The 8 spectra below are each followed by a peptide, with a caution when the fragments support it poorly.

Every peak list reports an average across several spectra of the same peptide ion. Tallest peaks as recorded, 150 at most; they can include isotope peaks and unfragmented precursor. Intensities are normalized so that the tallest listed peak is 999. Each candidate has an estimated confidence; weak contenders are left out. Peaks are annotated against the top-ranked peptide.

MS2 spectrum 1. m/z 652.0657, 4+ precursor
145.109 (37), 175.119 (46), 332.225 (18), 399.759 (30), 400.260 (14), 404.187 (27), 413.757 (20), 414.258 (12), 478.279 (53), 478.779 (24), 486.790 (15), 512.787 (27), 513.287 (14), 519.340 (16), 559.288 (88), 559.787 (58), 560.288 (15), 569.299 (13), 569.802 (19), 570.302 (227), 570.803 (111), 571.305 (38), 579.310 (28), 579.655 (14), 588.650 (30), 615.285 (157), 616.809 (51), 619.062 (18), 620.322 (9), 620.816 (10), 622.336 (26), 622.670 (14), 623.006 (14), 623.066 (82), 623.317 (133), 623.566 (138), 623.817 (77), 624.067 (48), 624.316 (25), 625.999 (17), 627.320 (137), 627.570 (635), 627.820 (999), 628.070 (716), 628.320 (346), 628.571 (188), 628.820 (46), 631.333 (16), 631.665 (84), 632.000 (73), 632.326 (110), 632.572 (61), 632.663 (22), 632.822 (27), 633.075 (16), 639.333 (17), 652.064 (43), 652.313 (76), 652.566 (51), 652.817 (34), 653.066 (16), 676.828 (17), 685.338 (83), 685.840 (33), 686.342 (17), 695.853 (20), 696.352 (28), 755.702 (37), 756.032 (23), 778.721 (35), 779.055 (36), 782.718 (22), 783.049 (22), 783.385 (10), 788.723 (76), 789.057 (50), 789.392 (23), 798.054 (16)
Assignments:
- whole tag, 145.109
- y1, 175.119
- b3²⁺, 332.225
- y3, 404.187
- b4²⁺, 413.757
- b4²⁺ iso1, 414.258
- b5²⁺, 478.279
- b5²⁺ iso1, 478.779
- b6-H3PO4²⁺, 512.787
- b6-H3PO4²⁺ iso1, 513.287
- y8²⁺, 559.288
- y8²⁺ iso1, 559.787
- y8²⁺ iso2, 560.288
- b7-H3PO4²⁺, 570.302
- b7-H3PO4²⁺ iso1, 570.803
- b7-H3PO4²⁺ iso2, 571.305
- y5, 615.285
- precursor-H3PO4⁴⁺, 627.570
- precursor-H3PO4⁴⁺ iso1, 627.820
- precursor-H3PO4⁴⁺ iso2, 628.070
- precursor-H3PO4⁴⁺ iso3, 628.320
- precursor⁴⁺, 652.064
- precursor⁴⁺ iso1, 652.313
- precursor⁴⁺ iso2, 652.566
- precursor⁴⁺ iso3, 652.817
- b9-H3PO4²⁺, 695.853
- b9-H3PO4²⁺ iso1, 696.352
Leading candidate: [iTRAQ4plex]-VFK[iTRAQ4plex]YES[Phospho]DHNTK[iTRAQ4plex]EPNNDR (98%)
Monoisotopic mass: 2604.2335 Da | Share of listed intensity explained: 65%

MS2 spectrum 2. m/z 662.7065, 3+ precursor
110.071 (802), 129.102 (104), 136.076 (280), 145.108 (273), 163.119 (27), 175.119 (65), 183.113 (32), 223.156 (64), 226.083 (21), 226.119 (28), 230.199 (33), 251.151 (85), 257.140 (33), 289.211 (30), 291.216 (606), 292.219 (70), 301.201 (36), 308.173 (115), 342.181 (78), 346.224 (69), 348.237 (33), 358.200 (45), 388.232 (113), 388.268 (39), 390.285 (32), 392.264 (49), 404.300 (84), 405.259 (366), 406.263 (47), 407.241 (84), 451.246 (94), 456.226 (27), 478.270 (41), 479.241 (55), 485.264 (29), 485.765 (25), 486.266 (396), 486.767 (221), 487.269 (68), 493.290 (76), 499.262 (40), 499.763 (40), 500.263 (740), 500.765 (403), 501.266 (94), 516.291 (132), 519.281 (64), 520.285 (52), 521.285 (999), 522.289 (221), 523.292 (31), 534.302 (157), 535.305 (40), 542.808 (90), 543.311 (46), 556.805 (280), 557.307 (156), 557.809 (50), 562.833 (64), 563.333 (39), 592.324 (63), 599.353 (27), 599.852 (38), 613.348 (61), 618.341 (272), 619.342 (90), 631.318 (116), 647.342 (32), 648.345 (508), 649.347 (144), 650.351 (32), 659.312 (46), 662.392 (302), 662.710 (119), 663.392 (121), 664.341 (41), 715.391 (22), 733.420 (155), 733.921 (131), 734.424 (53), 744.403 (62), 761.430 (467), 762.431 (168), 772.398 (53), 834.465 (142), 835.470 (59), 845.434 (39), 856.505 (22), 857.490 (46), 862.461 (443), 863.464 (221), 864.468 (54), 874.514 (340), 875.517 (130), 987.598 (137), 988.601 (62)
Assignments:
- immonium H, 110.071
- immonium Y, 136.076
- whole tag, 145.108
- int(HL-CO), 223.156
- int(HL), 251.151
- y1, 291.216
- y1 iso1, 292.219
- b1, 308.173
- int(PPF), 342.181
- y2-NH3, 388.232
- y2, 405.259
- y2 iso1, 406.263
- b2, 407.241
- int(NPPF), 456.226
- int(PPFH), 479.241
- a3, 493.290
- b7²⁺, 500.263
- b7²⁺ iso1, 500.765
- b7²⁺ iso2, 501.266
- y3-H2O, 516.291
- b3, 521.285
- b3 iso1, 522.289
- b3 iso2, 523.292
- y3, 534.302
- y3 iso1, 535.305
- b8²⁺, 556.805
- b8²⁺ iso1, 557.307
- b8²⁺ iso2, 557.809
- y8²⁺, 562.833
- y8²⁺ iso1, 563.333
- int(PPFHL), 592.324
- b9²⁺, 613.348
- b4, 618.341
- b4 iso1, 619.342
- y4-NH3, 631.318
- y4, 648.345
- y4 iso1, 649.347
- y4 iso2, 650.351
- precursor³⁺, 662.710
- b5, 715.391
- y11²⁺, 733.420
- y11²⁺ iso1, 733.921
- y11²⁺ iso2, 734.424
- y5-NH3, 744.403
- y5, 761.430
- y5 iso1, 762.431
- a6, 834.465
- a6 iso1, 835.470
- b6-NH3, 845.434
- y6-H2O, 856.505
- y6-NH3, 857.490
- b6, 862.461
- b6 iso1, 863.464
- b6 iso2, 864.468
- y6, 874.514
- y6 iso1, 875.517
- y7, 987.598
- y7 iso1, 988.601
Leading candidate: [iTRAQ4plex]-YVNPPFHLIINENK[iTRAQ4plex] (99%)
Monoisotopic mass: 1985.0978 Da | Share of listed intensity explained: 80%

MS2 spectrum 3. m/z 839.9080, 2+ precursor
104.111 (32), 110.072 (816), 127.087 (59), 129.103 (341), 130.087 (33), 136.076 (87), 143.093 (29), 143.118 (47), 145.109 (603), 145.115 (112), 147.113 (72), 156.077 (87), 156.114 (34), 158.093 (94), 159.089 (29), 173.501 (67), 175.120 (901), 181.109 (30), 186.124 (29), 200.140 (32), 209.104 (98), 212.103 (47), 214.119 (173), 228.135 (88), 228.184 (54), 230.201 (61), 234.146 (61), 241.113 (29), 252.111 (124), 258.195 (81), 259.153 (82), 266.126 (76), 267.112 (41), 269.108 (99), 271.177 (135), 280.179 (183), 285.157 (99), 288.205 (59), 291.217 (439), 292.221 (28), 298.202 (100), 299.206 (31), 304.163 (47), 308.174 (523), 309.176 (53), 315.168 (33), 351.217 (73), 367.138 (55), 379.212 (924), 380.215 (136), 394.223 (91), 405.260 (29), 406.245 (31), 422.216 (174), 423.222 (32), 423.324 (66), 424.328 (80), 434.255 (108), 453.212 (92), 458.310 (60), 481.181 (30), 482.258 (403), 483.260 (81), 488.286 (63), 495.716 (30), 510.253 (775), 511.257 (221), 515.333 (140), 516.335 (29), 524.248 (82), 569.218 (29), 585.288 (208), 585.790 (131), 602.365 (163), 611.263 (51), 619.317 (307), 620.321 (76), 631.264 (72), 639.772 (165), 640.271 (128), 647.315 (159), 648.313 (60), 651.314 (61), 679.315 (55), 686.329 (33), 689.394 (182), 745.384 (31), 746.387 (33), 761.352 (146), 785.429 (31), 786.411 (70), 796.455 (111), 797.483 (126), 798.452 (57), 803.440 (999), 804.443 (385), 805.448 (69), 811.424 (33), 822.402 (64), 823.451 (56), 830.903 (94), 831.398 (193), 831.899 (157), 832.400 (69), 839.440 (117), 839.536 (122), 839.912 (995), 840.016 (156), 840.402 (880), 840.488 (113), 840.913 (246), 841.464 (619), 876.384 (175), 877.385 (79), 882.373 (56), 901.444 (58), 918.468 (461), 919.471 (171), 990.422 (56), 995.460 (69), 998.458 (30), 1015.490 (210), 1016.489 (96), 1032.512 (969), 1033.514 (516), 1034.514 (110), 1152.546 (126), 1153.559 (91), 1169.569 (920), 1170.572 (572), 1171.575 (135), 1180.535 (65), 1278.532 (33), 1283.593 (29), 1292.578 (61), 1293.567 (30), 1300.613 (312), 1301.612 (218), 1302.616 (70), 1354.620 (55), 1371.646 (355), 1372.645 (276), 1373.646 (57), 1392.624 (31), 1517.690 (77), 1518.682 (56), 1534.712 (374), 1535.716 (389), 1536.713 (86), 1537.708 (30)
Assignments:
- immonium H, 110.072
- immonium Y, 136.076
- whole tag, 145.109
- y1-NH3, 158.093
- y1, 175.120
- int(GGL), 228.135
- int(MH-CO), 241.113
- int(HN), 252.111
- int(MH), 269.108
- y2-NH3, 271.177
- a1, 280.179
- y2, 288.205
- b1, 308.174
- b1 iso1, 309.176
- int(SGGL), 315.168
- a2, 351.217
- int(HND), 367.138
- b2, 379.212
- b2 iso1, 380.215
- y4, 458.310
- int(HNDN), 481.181
- a3, 482.258
- a3 iso1, 483.260
- b7²⁺, 495.716
- b3, 510.253
- b3 iso1, 511.257
- y5, 515.333
- y5 iso1, 516.335
- y11²⁺, 585.288
- y11²⁺ iso1, 585.790
- y6, 602.365
- b10²⁺, 611.263
- a4, 619.317
- a4 iso1, 620.321
- b11-NH3²⁺, 631.264
- b11²⁺, 639.772
- b11²⁺ iso1, 640.271
- b4, 647.315
- b4 iso1, 648.313
- y13²⁺, 686.329
- y7, 689.394
- b5, 761.352
- y8-H2O, 785.429
- y8-NH3, 786.411
- y8, 803.440
- y8 iso1, 804.443
- y8 iso2, 805.448
- precursor-H2O²⁺, 830.903
- precursor-NH3²⁺, 831.398
- precursor-NH3²⁺ iso1, 831.899
- precursor-NH3²⁺ iso2, 832.400
- precursor²⁺, 839.912
- precursor²⁺ iso1, 840.402
- precursor²⁺ iso2, 840.913
- b6, 876.384
- b6 iso1, 877.385
- y9-NH3, 901.444
- y9, 918.468
- y9 iso1, 919.471
- b7, 990.422
- y10-NH3, 1015.490
- y10-NH3 iso1, 1016.489
- y10, 1032.512
- y10 iso1, 1033.514
- y10 iso2, 1034.514
- y11-NH3, 1152.546
- y11-NH3 iso1, 1153.559
- y11, 1169.569
- y11 iso1, 1170.572
- y11 iso2, 1171.575
- b11, 1278.532
- y12-NH3, 1283.593
- y12, 1300.613
- y12 iso1, 1301.612
- y12 iso2, 1302.616
- y13-NH3, 1354.620
- y13, 1371.646
- y13 iso1, 1372.645
- y13 iso2, 1373.646
Leading candidate: [iTRAQ4plex]-YAMHNDNSSGGLIR (99%)
Monoisotopic mass: 1677.8015 Da | Share of listed intensity explained: 74%

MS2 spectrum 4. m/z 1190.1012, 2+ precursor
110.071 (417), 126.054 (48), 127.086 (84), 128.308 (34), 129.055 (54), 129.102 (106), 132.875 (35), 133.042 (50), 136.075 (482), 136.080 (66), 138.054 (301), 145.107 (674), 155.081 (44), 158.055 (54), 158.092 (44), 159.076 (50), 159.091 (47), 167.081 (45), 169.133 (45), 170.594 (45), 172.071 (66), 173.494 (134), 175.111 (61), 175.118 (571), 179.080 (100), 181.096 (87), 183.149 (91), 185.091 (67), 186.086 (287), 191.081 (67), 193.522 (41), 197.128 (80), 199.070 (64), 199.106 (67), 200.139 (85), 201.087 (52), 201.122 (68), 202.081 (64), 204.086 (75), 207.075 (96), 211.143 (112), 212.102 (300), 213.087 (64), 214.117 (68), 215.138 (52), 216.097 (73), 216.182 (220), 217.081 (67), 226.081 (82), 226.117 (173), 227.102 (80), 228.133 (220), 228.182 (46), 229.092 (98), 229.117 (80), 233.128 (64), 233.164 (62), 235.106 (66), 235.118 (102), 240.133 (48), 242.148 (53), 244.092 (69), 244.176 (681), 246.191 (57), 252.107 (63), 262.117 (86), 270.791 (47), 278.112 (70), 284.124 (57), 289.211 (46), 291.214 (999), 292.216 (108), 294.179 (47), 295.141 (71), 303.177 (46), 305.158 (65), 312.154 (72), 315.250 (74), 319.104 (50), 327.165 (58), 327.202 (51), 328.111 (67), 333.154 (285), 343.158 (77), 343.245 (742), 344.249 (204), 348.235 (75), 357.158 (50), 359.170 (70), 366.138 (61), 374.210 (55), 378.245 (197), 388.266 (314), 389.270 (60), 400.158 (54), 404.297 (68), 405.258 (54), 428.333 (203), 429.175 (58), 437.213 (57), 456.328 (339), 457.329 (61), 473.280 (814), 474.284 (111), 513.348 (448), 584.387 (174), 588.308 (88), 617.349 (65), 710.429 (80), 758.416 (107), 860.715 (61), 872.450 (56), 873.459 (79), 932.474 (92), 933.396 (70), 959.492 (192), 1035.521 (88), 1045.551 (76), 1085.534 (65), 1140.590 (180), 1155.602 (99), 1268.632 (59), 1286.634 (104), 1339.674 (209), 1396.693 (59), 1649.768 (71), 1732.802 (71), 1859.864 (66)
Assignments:
- immonium C(cam), 133.042
- whole tag, 145.107
- y1-NH3, 158.092
- y1, 175.118
- int(GAG), 186.086
- a1, 216.182
- int(LGA), 242.148
- b1, 244.176
- a2, 315.250
- int(DNL), 343.158
- b2, 343.245
- b2 iso1, 344.249
- a3, 428.333
- b3, 456.328
- b3 iso1, 457.329
- y4, 473.280
- y4 iso1, 474.284
- b4, 513.348
- b5, 584.387
- y5, 588.308
- y7, 758.416
- y8, 872.450
- y9, 959.492
- y12-CH4SO, 1286.634
- y18-CH4SO, 1859.864
Leading candidate: [iTRAQ4plex]-VVLGAGC[Carbamidomethyl]VEM[Oxidation]LMSNAVDNLAR (70%) / [iTRAQ4plex]-VVLGAGC[Carbamidomethyl]VEMLM[Oxidation]SNAVDNLAR (30%)
Positional isomers that this scan does not fully resolve.

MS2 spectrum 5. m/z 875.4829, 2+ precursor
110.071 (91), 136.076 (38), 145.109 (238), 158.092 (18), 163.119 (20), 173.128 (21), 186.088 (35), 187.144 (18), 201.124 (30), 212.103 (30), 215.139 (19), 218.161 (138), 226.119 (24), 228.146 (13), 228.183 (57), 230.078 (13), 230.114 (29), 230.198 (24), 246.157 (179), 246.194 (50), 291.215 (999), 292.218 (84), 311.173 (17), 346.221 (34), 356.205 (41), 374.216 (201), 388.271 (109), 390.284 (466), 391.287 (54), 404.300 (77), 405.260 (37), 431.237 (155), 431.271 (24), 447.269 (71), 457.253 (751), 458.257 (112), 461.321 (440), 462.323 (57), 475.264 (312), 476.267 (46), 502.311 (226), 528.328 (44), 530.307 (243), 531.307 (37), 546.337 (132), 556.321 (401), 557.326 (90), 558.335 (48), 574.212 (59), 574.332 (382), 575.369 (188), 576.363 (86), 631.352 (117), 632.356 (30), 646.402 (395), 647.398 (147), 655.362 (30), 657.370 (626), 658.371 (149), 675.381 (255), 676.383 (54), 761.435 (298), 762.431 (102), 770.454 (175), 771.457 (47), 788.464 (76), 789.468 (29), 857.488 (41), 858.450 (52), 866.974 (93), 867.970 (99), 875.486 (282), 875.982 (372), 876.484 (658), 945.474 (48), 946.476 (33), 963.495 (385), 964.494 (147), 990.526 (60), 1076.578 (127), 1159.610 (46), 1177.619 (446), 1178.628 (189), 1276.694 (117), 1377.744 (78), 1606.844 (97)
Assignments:
- whole tag, 145.109
- int(NA-CO), 158.092
- int(TV-CO), 173.128
- int(NA), 186.088
- int(TI-CO), 187.144
- int(TV), 201.124
- int(QT-H2O), 212.103
- int(TI), 215.139
- a1, 218.161
- int(DN), 230.078
- int(QT), 230.114
- b1, 246.157
- y1, 291.215
- y1 iso1, 292.218
- a2, 346.221
- b2-H2O, 356.205
- b2, 374.216
- y2, 390.284
- y2 iso1, 391.287
- a3, 447.269
- b3-H2O, 457.253
- b3-H2O iso1, 458.257
- y3, 461.321
- y3 iso1, 462.323
- b3, 475.264
- b3 iso1, 476.267
- a4, 546.337
- b4-H2O, 556.321
- b4-H2O iso1, 557.326
- b4-H2O iso2, 558.335
- b4, 574.332
- y4, 575.369
- y4 iso1, 576.363
- y5, 646.402
- y5 iso1, 647.398
- b5-H2O, 657.370
- b5-H2O iso1, 658.371
- b5, 675.381
- b5 iso1, 676.383
- b6-H2O, 770.454
- b6-H2O iso1, 771.457
- b6, 788.464
- b6 iso1, 789.468
- b7-H2O, 857.488
- precursor-NH3²⁺, 866.974
- precursor²⁺, 875.486
- precursor²⁺ iso1, 875.982
- precursor²⁺ iso2, 876.484
- y8-NH3, 945.474
- y8-NH3 iso1, 946.476
- b8, 990.526
- y10-NH3, 1159.610
Leading candidate: [iTRAQ4plex]-TQTVTISDNANAVK[iTRAQ4plex] (99%)
Monoisotopic mass: 1748.9512 Da | Share of listed intensity explained: 72%

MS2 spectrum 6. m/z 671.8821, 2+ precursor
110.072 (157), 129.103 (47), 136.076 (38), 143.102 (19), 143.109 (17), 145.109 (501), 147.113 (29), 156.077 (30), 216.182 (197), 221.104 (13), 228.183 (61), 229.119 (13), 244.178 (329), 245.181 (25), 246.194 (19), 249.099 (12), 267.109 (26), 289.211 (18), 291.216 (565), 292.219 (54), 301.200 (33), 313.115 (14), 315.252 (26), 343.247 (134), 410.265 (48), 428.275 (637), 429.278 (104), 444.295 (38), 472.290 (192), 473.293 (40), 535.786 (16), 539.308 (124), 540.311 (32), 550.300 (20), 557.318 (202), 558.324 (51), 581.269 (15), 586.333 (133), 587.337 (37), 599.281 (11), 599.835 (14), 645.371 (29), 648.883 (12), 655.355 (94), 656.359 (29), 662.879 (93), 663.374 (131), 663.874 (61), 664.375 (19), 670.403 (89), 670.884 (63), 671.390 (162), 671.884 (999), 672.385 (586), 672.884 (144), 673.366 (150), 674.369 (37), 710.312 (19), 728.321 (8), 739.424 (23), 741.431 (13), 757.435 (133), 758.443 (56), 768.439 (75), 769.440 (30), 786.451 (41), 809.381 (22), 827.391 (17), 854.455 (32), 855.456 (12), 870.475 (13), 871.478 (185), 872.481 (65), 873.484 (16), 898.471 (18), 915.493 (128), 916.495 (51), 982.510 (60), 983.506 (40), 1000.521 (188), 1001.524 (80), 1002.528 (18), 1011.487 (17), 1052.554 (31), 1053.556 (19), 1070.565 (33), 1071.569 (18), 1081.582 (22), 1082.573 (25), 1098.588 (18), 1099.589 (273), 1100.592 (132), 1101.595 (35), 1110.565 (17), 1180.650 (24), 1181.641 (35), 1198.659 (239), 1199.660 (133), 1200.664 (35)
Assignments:
- immonium H, 110.072
- whole tag, 145.109
- a1, 216.182
- int(VE), 229.119
- b1, 244.178
- b1 iso1, 245.181
- int(EH-H2O), 249.099
- int(EH), 267.109
- y1, 291.216
- y1 iso1, 292.219
- a2, 315.252
- b2, 343.247
- y2-H2O, 410.265
- y2, 428.275
- y2 iso1, 429.278
- a3, 444.295
- b3, 472.290
- b3 iso1, 473.293
- y3-H2O, 539.308
- y3-H2O iso1, 540.311
- y8²⁺, 550.300
- y3, 557.318
- y3 iso1, 558.324
- b4, 586.333
- b4 iso1, 587.337
- b5-H2O, 655.355
- b5-H2O iso1, 656.359
- precursor-H2O²⁺, 662.879
- precursor-NH3²⁺, 663.374
- precursor-NH3²⁺ iso1, 663.874
- precursor-NH3²⁺ iso2, 664.375
- precursor²⁺, 671.884
- precursor²⁺ iso1, 672.385
- precursor²⁺ iso2, 672.884
- y5-H2O, 739.424
- y5, 757.435
- y5 iso1, 758.443
- b6-H2O, 768.439
- b6-H2O iso1, 769.440
- b6, 786.451
- y6-NH3, 854.455
- y6-NH3 iso1, 855.456
- y6, 871.478
- y6 iso1, 872.481
- y6 iso2, 873.484
- b7-NH3, 898.471
- b7, 915.493
- b7 iso1, 916.495
- y7-H2O, 982.510
- y7-H2O iso1, 983.506
- y7, 1000.521
- y7 iso1, 1001.524
- y7 iso2, 1002.528
- b8, 1052.554
- b8 iso1, 1053.556
- y8-H2O, 1081.582
- y8-NH3, 1082.573
- y8, 1099.589
- y8 iso1, 1100.592
- y8 iso2, 1101.595
Leading candidate: [iTRAQ4plex]-VVENSIEHK[iTRAQ4plex] (99%)
Monoisotopic mass: 1341.7496 Da | Share of listed intensity explained: 83% | Protein: Merozoite surface protein 1 (MSP1, Q8I0U8)

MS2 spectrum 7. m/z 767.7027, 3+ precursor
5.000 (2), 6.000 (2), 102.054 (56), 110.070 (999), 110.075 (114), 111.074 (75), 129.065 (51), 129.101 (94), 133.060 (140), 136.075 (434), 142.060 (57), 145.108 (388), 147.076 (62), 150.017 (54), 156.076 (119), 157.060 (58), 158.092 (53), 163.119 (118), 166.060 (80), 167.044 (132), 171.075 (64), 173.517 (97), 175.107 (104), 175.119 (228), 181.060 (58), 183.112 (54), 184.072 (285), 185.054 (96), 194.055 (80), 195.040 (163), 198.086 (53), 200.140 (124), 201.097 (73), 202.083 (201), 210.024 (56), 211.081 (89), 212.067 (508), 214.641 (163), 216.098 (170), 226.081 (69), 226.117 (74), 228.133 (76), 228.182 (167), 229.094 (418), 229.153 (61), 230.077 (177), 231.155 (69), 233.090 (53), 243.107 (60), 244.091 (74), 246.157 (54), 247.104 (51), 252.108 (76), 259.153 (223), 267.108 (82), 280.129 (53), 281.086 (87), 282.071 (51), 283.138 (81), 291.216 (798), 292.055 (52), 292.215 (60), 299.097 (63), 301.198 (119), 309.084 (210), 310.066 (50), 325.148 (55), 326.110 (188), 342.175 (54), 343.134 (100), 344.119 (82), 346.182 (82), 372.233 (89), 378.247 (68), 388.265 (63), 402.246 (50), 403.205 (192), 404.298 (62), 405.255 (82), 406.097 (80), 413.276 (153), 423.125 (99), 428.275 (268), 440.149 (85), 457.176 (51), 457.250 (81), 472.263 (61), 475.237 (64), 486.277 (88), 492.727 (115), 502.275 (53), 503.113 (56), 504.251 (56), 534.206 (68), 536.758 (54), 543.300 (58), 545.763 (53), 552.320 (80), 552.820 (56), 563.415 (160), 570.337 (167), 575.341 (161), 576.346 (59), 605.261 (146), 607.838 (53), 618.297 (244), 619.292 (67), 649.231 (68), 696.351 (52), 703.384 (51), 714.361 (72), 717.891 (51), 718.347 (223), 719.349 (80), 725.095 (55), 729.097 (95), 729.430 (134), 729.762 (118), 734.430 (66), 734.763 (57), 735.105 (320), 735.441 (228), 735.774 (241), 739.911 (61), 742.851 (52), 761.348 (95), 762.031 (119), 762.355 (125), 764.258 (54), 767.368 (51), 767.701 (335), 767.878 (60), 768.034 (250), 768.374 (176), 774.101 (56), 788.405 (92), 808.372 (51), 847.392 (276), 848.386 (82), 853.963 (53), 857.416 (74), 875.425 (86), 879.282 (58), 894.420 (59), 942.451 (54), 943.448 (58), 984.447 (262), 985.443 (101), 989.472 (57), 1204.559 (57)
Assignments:
- immonium E, 102.054
- immonium H, 110.070
- immonium H iso1, 111.074
- whole tag, 145.108
- y1-NH3, 158.092
- y1, 175.119
- b1, 246.157
- int(NNI), 342.175
- int(DNN), 344.119
- y3, 403.205
- y8²⁺, 492.727
- b4, 504.251
- y5, 605.261
- b5, 618.297
- b5 iso1, 619.292
- b6-NH3, 714.361
- y6, 718.347
- y6 iso1, 719.349
- precursor-NH3³⁺, 762.031
- precursor-NH3³⁺ iso1, 762.355
- precursor³⁺, 767.701
- precursor³⁺ iso1, 768.034
- precursor³⁺ iso2, 768.374
- b7, 788.405
- y7, 847.392
- y7 iso1, 848.386
- b8-H2O, 857.416
- b8, 875.425
- y8, 984.447
- y8 iso1, 985.443
- b9, 989.472
- b11, 1204.559
Leading candidate: [iTRAQ4plex]-TGSNNIGSNTNIHELSDNNR (99%)
Monoisotopic mass: 2300.0863 Da | Share of listed intensity explained: 30% | Protein: Putative E3 ubiquitin-protein ligase protein PFF1365c (PFF1365c, C6KTB7)

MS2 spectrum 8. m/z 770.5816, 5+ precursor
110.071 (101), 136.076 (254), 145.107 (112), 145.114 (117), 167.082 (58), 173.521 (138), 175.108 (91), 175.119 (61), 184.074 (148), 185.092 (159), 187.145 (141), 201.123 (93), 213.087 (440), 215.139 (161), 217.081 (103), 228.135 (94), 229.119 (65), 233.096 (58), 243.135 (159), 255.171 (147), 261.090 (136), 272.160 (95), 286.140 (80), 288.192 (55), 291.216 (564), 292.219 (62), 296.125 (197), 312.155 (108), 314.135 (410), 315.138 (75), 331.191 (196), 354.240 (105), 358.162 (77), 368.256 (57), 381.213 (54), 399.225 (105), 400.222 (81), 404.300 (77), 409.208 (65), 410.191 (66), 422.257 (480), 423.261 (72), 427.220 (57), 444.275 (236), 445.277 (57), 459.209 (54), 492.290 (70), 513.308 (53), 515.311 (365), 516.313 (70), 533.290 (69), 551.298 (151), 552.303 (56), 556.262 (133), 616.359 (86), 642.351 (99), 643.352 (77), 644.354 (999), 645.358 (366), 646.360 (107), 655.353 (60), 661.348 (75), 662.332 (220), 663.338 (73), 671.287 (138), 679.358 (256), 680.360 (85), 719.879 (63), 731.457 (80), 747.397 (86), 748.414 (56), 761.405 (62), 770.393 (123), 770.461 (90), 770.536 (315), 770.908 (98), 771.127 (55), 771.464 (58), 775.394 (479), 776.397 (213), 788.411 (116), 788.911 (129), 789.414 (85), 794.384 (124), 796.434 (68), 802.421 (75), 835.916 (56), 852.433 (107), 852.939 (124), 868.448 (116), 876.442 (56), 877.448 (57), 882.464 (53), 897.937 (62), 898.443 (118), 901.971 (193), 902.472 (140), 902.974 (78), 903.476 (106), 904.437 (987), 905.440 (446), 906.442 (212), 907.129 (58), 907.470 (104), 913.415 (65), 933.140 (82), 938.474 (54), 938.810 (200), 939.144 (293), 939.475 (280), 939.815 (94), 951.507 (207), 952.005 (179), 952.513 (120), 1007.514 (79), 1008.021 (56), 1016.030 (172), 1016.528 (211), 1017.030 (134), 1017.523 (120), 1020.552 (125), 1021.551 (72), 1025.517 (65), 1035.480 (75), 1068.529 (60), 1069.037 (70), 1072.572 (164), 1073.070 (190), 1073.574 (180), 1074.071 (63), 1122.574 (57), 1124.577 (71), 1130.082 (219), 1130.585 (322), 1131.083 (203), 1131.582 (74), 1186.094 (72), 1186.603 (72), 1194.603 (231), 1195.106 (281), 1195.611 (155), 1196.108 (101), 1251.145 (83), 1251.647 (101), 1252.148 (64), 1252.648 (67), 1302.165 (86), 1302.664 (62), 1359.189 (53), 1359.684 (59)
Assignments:
- immonium H, 110.071
- whole tag, 145.107
- int(PD-CO), 185.092
- int(TL-CO), 187.145
- int(DL-CO), 201.123
- int(PD), 213.087
- int(TL), 215.139
- int(DT), 217.081
- int(VQ), 228.135
- int(DL), 229.119
- int(EM-CO), 233.096
- int(LE), 243.135
- int(EM), 261.090
- y1, 291.216
- y1 iso1, 292.219
- int(PDT-H2O), 296.125
- int(PDT), 314.135
- int(PDT) iso1, 315.138
- b1, 331.191
- int(LED), 358.162
- y2, 422.257
- y2 iso1, 423.261
- int(PDTL), 427.220
- b2, 444.275
- b2 iso1, 445.277
- int(DTLE), 459.209
- b3, 515.311
- b3 iso1, 516.313
- y3-H2O, 533.290
- y3, 551.298
- y3 iso1, 552.303
- int(HRFD), 556.262
- a4, 616.359
- b4, 644.354
- b4 iso1, 645.358
- b4 iso2, 646.360
- y4-H2O, 661.348
- y4-NH3, 662.332
- y4-NH3 iso1, 663.338
- int(PDTLED), 671.287
- y4, 679.358
- y4 iso1, 680.360
- y10²⁺, 719.879
- a5, 747.397
- b5, 775.394
- b5 iso1, 776.397
- y11²⁺, 788.411
- y11²⁺ iso1, 788.911
- y11²⁺ iso2, 789.414
- y5, 794.384
- y12²⁺, 852.433
- y12²⁺ iso1, 852.939
- a6, 876.442
- a6 iso1, 877.448
- y13²⁺, 901.971
- y13²⁺ iso1, 902.472
- y13²⁺ iso2, 902.974
- y13²⁺ iso3, 903.476
- b6, 904.437
- b6 iso1, 905.440
- b6 iso2, 906.442
- y22³⁺, 938.810
- y22³⁺ iso1, 939.144
- y22³⁺ iso2, 939.475
- y22³⁺ iso3, 939.815
- y14²⁺, 951.507
- y14²⁺ iso1, 952.005
- y14²⁺ iso2, 952.513
- y15-NH3²⁺, 1007.514
- y15-NH3²⁺ iso1, 1008.021
- y15²⁺, 1016.030
- y15²⁺ iso1, 1016.528
- y15²⁺ iso2, 1017.030
- y15²⁺ iso3, 1017.523
- y7, 1020.552
- y7 iso1, 1021.551
- b7, 1035.480
- y16²⁺, 1072.572
- y16²⁺ iso1, 1073.070
- y16²⁺ iso2, 1073.574
- y16²⁺ iso3, 1074.071
- y17²⁺, 1130.082
- y17²⁺ iso1, 1130.585
- y17²⁺ iso2, 1131.083
- y17²⁺ iso3, 1131.582
- y18-NH3²⁺, 1186.094
- y18-NH3²⁺ iso1, 1186.603
- y18²⁺, 1194.603
- y18²⁺ iso1, 1195.106
- y18²⁺ iso2, 1195.611
- y18²⁺ iso3, 1196.108
- y19²⁺, 1251.145
- y19²⁺ iso1, 1251.647
- y19²⁺ iso2, 1252.148
- y19²⁺ iso3, 1252.648
- y21²⁺, 1359.189
- y21²⁺ iso1, 1359.684
Leading candidate: [iTRAQ4plex]-WLAEMEMPDTLEDLEVVQHRFDILDQEMK[iTRAQ4plex] (99%)
Monoisotopic mass: 3847.8715 Da | Share of listed intensity explained: 78%

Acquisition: The specimen is from Plasmodium falciparum. Acquired with HCD fragmentation.